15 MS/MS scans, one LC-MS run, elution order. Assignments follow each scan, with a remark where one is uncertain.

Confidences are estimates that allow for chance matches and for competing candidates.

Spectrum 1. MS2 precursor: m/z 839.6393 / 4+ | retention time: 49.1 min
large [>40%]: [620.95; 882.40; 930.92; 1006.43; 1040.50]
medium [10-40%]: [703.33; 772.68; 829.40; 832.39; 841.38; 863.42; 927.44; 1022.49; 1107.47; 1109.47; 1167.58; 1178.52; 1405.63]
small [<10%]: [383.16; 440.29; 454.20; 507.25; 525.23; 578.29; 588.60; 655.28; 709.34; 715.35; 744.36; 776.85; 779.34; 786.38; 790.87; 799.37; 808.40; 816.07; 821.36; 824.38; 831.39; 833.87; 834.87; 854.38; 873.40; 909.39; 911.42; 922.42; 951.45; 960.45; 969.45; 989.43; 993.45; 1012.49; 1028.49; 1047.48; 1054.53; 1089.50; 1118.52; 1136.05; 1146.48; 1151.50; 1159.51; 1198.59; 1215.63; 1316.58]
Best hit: IAGIDTHSSSAPPSSSPPSSSPSSSSSSAHASTSGR - probable, 90%
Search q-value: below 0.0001 | Order not shown by the fragments: I1-S8, P12-S16, P22-S25, S32-R36
Annotated peaks:
y5: 507.25
y6: 578.29
y19+++: 588.60
y20+++: 620.95
y15++: 703.33
y7: 715.35
y25+++: 772.68
y8: 786.38
y18++: 833.87
y28+++: 854.38
y19++: 882.40
y20-NH3++: 922.42
y20++: 930.92
b10-H2O: 951.45
y10: 960.45
b10: 969.45
b11-H2O: 1022.49
b11: 1040.50
y11: 1047.48
y15: 1405.63

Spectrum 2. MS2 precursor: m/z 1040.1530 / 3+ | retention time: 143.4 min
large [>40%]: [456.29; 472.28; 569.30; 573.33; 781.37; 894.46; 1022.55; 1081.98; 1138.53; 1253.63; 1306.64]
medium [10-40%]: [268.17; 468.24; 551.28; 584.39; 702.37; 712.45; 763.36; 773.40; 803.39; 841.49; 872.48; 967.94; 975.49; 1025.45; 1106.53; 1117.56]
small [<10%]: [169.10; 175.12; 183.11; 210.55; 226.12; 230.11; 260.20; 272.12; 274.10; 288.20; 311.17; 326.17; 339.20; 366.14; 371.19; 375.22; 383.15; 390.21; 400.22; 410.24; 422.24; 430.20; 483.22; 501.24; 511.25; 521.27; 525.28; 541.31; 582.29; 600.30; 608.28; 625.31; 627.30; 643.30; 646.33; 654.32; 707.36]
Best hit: VTQAEAAATLLDEEDEDAEM(+15.99)EEQKPALR - probable, 90%
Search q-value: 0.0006 | Order not shown by the fragments: V1-A4, E5-A6, A7-T9, D12-D15, E16-E19, M20-E21, P25-A26
Annotated peaks:
y1: 175.12
b2-H2O: 183.11
internal AEA: 272.12
y2: 288.20
b3-H2O: 311.17
b4: 400.22
internal TQAE: 430.20
y4: 456.29
b5-H2O: 511.25
b6-H2O: 582.29
y5: 584.39
b6: 600.30
b7-NH3: 654.32
y6: 712.45
y13++: 781.37
y7: 841.49
y17++: 1025.45
y18++: 1081.98
y9: 1117.56
y19++: 1138.53

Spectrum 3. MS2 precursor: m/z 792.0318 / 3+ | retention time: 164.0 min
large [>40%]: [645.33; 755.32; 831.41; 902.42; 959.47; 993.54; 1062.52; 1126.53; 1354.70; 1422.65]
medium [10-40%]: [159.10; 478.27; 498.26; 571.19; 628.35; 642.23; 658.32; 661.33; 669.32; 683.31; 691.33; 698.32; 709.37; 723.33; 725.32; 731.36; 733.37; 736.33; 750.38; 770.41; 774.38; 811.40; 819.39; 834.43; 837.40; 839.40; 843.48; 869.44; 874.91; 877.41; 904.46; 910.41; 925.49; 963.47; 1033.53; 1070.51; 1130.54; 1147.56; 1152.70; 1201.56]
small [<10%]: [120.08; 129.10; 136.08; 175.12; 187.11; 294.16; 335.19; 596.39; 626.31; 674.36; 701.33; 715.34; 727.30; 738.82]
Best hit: SVVWAQEEPM(+15.99)NQGAWFYTSK - probable, 90%
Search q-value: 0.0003 | Order not shown by the fragments: S1-V2, V3-E8, P9-M10, N11-Q12, G13-A14, T18-K20
Annotated peaks:
immonium F: 120.08
y1-H2O: 129.10
immonium Y: 136.08
b2: 187.11
y3: 335.19
y4: 498.26
y5: 645.33
y12++: 723.33
y6: 831.41
y8: 959.47
y9-NH3: 1070.51
y10: 1201.56

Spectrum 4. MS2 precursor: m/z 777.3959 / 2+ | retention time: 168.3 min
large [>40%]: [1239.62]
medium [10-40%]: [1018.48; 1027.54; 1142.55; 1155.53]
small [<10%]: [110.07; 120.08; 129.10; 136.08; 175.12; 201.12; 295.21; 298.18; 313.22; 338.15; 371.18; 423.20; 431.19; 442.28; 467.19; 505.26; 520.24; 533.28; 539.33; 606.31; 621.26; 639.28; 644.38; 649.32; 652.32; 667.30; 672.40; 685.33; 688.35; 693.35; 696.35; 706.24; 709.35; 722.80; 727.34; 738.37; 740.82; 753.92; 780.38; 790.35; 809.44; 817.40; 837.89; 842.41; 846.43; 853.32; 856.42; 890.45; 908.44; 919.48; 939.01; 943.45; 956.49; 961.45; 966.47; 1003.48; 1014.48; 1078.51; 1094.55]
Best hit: SPLIEASFGFDTAAK - probable, 90%
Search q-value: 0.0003 | Order not shown by the fragments: S1-L3, I4-E5, D11-K15
Annotated peaks:
immonium F: 120.08
y1-H2O: 129.10
y2-NH3: 201.12
b3: 298.18
y5: 505.26
y6: 652.32
y7: 709.35
y8: 856.42
y9: 943.45
y10: 1014.48

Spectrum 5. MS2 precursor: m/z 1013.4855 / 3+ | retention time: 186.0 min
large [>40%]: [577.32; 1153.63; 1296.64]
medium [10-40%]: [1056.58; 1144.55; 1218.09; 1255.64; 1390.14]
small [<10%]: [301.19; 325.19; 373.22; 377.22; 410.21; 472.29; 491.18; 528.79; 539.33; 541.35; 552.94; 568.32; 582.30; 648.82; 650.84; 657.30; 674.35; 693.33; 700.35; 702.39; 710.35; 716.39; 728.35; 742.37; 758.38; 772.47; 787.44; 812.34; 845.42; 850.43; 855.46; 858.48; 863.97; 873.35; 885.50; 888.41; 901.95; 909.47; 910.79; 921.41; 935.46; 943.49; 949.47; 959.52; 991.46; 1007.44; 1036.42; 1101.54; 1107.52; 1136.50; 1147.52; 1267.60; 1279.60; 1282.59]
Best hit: LM(+15.99)DDLFSGC(+57.02)ERPADYVPPTAASAVAAAAR - probable, 90%
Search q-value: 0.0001 | Order not shown by the fragments: L1-D4, S7-D14, Y15-V16, S22-R29
Annotated peaks:
b4: 491.18
y12++: 528.79
y13-H2O++: 568.32
y13++: 577.32
y8: 716.39
y9: 787.44
b14++: 812.34
y10: 858.48
y11: 959.52
y12: 1056.58
y23++: 1144.55
y13: 1153.63
y24++: 1218.09

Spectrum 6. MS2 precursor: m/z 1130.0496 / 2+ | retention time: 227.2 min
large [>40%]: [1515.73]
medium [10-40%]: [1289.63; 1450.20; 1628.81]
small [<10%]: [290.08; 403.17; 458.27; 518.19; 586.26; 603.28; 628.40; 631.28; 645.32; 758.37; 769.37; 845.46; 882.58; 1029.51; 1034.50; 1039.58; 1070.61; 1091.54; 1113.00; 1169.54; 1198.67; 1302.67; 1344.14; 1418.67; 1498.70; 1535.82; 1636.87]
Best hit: C(+57.02)ELDLLPEPTMDLNEWKR - secure, 99%
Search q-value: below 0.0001 | Order not shown by the fragments: C1-E2, P9-T10, M11-D12, L13-R18
Annotated peaks:
b2: 290.08
b3: 403.17
b4: 518.19
a5: 603.28
b5: 631.28
y10++: 645.32
y12++: 758.37
y6: 845.46
y8: 1091.54
y10: 1289.63
y11: 1418.67
y12-NH3: 1498.70
y12: 1515.73
y13: 1628.81

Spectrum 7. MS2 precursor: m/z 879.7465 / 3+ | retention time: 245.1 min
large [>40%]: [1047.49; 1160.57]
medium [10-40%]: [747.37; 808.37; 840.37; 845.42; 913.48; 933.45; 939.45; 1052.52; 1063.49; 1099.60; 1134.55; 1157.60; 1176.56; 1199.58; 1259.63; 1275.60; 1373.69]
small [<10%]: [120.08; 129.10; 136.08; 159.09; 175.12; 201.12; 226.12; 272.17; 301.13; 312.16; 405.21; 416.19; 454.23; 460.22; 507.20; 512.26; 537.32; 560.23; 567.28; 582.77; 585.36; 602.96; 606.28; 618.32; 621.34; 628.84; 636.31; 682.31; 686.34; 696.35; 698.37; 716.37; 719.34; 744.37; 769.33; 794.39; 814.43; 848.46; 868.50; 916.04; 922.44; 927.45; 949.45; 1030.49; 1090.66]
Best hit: VVQM(+15.99)EIEDSDIYFLVASNC(+57.02)GGFK - probable, 90%
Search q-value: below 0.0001 | Order not shown by the fragments: V1-I6, D8-S9, D10-I11, N18-K23
Annotated peaks:
immonium F: 120.08
y1-H2O: 129.10
immonium Y: 136.08
y6: 682.31
b6-H2O: 698.37
b6: 716.37
y7: 769.33
y8: 840.37
b7: 845.42
y9: 939.45
b9: 1047.49
y10: 1052.52
y11: 1199.58
b11: 1275.60

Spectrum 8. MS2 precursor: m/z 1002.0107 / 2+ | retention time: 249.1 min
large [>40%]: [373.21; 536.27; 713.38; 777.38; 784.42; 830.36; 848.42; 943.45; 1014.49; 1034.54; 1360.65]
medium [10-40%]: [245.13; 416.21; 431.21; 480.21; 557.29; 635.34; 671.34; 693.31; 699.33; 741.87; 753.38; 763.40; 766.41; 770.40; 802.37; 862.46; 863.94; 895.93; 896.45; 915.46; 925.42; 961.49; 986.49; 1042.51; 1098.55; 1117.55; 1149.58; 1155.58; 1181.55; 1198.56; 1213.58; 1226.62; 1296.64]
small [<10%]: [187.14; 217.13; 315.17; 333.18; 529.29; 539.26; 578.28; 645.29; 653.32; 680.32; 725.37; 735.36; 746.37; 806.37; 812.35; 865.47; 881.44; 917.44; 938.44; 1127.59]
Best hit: VLPFWFDHIAPSIM(+15.99)EGK - secure, 99%
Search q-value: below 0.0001 | Order not shown by the fragments: V1-L2, P3-W5, S12-I13, E15-K17
Annotated peaks:
y3-H2O: 315.17
y3: 333.18
y4-CH4SO: 416.21
internal PFW: 431.21
y4: 480.21
y5-CH4SO: 529.29
y6: 680.32
y7-CH4SO: 713.38
y7: 777.38
y8-CH4SO: 784.42
y8: 848.42
y15++: 895.93
y9: 961.49
b8: 1042.51
y10: 1098.55
y11-CH4SO: 1149.58
b9: 1155.58
y11: 1213.58
b10: 1226.62
y12: 1360.65
Apparently also in the isolation window: TIENVNVIISTYNDELM(+15.99)GDVQVYPEK/3 at m/z 1000.49, with y3 373.21, y4 536.27, b5 557.29, y5 635.34, b6 671.34, y6 763.40, b7 770.40, y7 862.46, y10 1181.55

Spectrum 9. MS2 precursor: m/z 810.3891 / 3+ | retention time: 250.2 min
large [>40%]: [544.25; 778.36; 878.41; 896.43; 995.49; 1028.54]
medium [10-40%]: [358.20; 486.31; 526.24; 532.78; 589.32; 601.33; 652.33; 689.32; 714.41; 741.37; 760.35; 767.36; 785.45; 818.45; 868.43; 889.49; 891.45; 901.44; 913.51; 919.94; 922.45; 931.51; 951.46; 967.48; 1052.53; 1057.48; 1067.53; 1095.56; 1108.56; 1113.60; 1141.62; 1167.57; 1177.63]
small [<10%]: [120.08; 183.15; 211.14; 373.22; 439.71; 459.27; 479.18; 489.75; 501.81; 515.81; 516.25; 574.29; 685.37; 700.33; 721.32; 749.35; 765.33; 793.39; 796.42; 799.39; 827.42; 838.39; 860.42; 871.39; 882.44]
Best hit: HGYSVPPGTVAEDEVLPLFTDDA - uncertain, 60%; other - uncertain, 40%
Annotated peaks:
immonium F: 120.08
b9-H2O++: 439.71
b5-H2O: 526.24
b5: 544.25
internal PLFTD: 574.29
y7-H2O: 760.35
y7: 778.36
a9: 868.43
b9-H2O: 878.41
y8: 891.45
b9: 896.43
b18-H2O++: 922.45
b10: 995.49

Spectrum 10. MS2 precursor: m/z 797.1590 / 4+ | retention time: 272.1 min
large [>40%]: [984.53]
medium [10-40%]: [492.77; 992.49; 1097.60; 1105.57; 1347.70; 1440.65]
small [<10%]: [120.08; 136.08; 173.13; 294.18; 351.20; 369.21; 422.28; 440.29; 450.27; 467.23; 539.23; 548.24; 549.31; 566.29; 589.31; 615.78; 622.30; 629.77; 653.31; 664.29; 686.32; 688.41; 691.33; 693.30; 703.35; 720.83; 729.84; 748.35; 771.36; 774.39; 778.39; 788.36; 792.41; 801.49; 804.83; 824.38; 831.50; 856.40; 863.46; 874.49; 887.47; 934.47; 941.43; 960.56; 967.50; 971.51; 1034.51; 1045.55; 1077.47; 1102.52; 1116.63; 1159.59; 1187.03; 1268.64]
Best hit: GPLTVPSM(+15.99)ALHPEDTYLSYLPLAHVYER - probable, 90%
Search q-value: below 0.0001 | Order not shown by the fragments: G1-T4, V5-L17, S18-Y19, Y26-R28
Annotated peaks:
immonium Y: 136.08
b4-H2O: 351.20
b4: 369.21
b5-H2O: 450.27
y3: 467.23
y8++: 492.77
y9++: 549.31
y4: 566.29
internal PSM(+15.99)ALH: 653.31
y5-NH3: 686.32
y5: 703.35
y6: 774.39
y7: 887.47
y8-NH3: 967.50
y8: 984.53
y9: 1097.60
y11: 1347.70

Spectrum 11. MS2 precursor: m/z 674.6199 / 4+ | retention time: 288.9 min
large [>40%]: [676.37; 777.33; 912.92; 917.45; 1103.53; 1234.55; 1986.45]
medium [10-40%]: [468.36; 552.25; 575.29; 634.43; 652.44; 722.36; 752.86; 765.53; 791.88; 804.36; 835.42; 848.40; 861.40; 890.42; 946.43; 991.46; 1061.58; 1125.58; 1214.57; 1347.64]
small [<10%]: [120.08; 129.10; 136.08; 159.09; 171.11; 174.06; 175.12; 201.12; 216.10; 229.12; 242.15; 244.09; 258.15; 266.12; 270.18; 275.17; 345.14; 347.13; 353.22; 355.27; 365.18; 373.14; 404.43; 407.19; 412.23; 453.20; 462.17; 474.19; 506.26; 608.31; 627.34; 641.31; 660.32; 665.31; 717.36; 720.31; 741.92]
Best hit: KLILPSLLTNEEIQWLNDYHQK - probable, 90%
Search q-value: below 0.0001 | Order not shown by the fragments: K1-I3, P5-S6, L8-Q14, N17-D18, Q21-K22
Annotated peaks:
y1-H2O: 129.10
immonium Y: 136.08
immonium W: 159.09
y2-NH3: 258.15
y2: 275.17
internal TNE: 345.14
b3: 355.27
internal NEE: 373.14
y3: 412.23
b4: 468.36
internal TNEE: 474.19
y4: 575.29
b6-H2O: 634.43
b6: 652.44
b7: 765.53
y6: 804.36
y7: 917.45
y8: 1103.53
y9-NH3: 1214.57

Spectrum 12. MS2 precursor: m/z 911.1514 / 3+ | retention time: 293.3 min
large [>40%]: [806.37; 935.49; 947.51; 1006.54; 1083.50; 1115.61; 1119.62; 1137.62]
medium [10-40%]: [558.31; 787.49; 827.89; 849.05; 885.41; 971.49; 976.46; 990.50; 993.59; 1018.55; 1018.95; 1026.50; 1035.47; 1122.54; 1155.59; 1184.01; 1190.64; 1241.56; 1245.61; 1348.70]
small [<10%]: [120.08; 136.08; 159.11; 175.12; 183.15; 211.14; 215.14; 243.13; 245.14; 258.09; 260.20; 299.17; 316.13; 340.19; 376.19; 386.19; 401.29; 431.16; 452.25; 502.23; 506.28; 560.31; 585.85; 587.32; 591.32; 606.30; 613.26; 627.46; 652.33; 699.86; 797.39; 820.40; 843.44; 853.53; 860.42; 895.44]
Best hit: LGLGQLPIHSAIDADDPAC(+57.02)C(+57.02)LLLLR - probable, 90%
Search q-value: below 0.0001 | Order not shown by the fragments: L1-D16
Annotated peaks:
y1: 175.12
y3: 401.29
b5-NH3: 452.25
y9++: 558.31
y5: 627.46
y12-H2O++: 699.86
y6: 787.49
y7: 947.51
y8: 1018.55
y9: 1115.61

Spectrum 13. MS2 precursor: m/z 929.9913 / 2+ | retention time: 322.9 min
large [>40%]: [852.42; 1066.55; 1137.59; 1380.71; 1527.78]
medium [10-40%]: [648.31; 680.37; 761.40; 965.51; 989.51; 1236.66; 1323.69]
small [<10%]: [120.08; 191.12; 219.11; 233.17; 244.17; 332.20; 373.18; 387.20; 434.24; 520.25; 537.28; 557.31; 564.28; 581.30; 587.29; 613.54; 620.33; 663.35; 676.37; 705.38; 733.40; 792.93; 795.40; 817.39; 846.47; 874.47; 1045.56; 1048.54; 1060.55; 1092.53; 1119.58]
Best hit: AFLFGSVATLGDVFSATR - secure, 99%
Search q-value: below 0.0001 | Order not shown by the fragments: A1-F2, S15-R18
Annotated peaks:
immonium F: 120.08
a2: 191.12
b2: 219.11
b3: 332.20
y4: 434.24
y5-NH3: 564.28
y5: 581.30
y6-NH3: 663.35
y6: 680.37
y7: 795.40
y8: 852.42
y9: 965.51
y10-H2O: 1048.54
y10: 1066.55
y11-H2O: 1119.58
y11: 1137.59
y12: 1236.66
y13: 1323.69
y14: 1380.71
y15: 1527.78
Apparently also in the isolation window: RSEFQLIDLSDDGFC(+57.02)TLLLENGETKDDLMLPK/4 at m/z 928.96, with y2 244.17, b3 373.18, b4 520.25, b5 648.31, b8 989.51

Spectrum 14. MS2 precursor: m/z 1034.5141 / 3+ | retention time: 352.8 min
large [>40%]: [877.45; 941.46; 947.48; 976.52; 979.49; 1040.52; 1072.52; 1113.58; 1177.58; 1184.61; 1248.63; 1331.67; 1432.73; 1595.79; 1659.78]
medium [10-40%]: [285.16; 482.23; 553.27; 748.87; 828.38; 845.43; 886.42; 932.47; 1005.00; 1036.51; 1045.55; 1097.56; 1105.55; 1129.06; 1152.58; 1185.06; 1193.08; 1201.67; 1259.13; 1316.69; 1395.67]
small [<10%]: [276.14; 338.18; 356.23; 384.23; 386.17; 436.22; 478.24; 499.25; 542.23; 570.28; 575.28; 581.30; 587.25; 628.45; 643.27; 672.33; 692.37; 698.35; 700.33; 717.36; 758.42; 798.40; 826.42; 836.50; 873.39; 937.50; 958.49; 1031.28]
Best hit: LGNVDAFQLADGLQYTFAHVGQLTGM(+15.99)YR - secure, 99%
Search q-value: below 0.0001 | Order not shown by the fragments: L1-N3, A10-D11, G12-Q14, G21-L23, G25-M26, Y27-R28
Annotated peaks:
internal FQ: 276.14
b3: 285.16
y2: 338.18
a4: 356.23
b4: 384.23
internal GNVD: 386.17
y4-CH4SO: 478.24
b5-NH3: 482.23
b5: 499.25
y4: 542.23
b6-NH3: 553.27
b6: 570.28
y5: 643.27
y6-CH4SO: 692.37
y12++: 698.35
b7-NH3: 700.33
b7: 717.36
y13++: 748.87
b8-NH3: 828.38
b8: 845.43
y8-CH4SO: 877.45
y8: 941.46
y17-CH4SO++: 947.48
b9: 958.49
y9-CH4SO: 976.52
y17++: 979.49
y9: 1040.52
y19++: 1072.52
y10-CH4SO: 1113.58
y20++: 1129.06
y10: 1177.58
y21++: 1193.08
y11: 1248.63
y12: 1395.67
y13-CH4SO: 1432.73
y14: 1659.78

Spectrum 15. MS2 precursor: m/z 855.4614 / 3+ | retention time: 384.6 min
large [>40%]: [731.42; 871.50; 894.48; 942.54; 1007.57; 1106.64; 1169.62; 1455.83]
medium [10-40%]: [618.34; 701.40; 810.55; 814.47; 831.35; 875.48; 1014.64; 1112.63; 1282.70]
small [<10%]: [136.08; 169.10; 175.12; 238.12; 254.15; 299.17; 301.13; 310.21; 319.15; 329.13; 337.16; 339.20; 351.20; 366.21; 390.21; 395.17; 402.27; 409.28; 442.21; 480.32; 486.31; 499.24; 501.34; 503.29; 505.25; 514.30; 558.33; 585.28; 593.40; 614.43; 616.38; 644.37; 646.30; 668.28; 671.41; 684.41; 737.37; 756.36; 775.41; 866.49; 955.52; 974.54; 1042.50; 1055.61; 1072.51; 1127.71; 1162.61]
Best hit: EQHLC(+57.02)YPIGAILGGLAGLGNEILR - secure, 98%
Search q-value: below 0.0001 | Order not shown by the fragments: E1-H3, L4-C5, P7-A10, I11-G13, N20-L23
Annotated peaks:
immonium Y: 136.08
y1: 175.12
internal GGLA: 299.17
internal PIGA: 339.20
y6++: 351.20
b3: 395.17
b10++: 585.28
y5: 644.37
b5: 668.28
y6: 701.40
y7: 814.47
b6: 831.35
y8: 871.50
y9: 942.54
y10: 1055.61
y11: 1112.63
Apparently also in the isolation window: HAQPALLYLVPAC(+57.02)IGFPVLVALAK/3 at m/z 854.50, with b3 337.16, y4 402.27, y5 501.34, b5 505.25, y6 614.43, b6 618.34, b7 731.42, y8 810.55, b8 894.48, b9 1007.57, y10 1014.64, b10 1106.64, y11 1127.71

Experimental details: Species listed for the study: Homo sapiens and Toxoplasma gondii RH. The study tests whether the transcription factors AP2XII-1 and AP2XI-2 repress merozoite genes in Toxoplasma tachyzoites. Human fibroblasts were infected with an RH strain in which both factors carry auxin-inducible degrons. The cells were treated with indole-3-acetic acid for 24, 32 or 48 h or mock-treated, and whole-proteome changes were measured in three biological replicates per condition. Infected human fibroblasts were lysed in cell lysis buffer. Proteins were stacked on a NuPAGE gel and digested in-gel with trypsin. NanoLC-MS/MS used a 200 cm µPAC column, a 360-min gradient and a Q Exactive HF. The sample: strain: RH AP2XII-1 mAID / AP2XI-2 mAID; material: infected human foreskin fibroblast cells; genotype: AP2XII-1 and AP2XI-2 conditional double knockdown (auxin-inducible degron); treatment: indole-3-acetic acid (AP2 depletion); time: 48 h; medium: DMEM with 10% fetal bovine serum. Digested with trypsin. For these measurements the instrument was Q Exactive HF.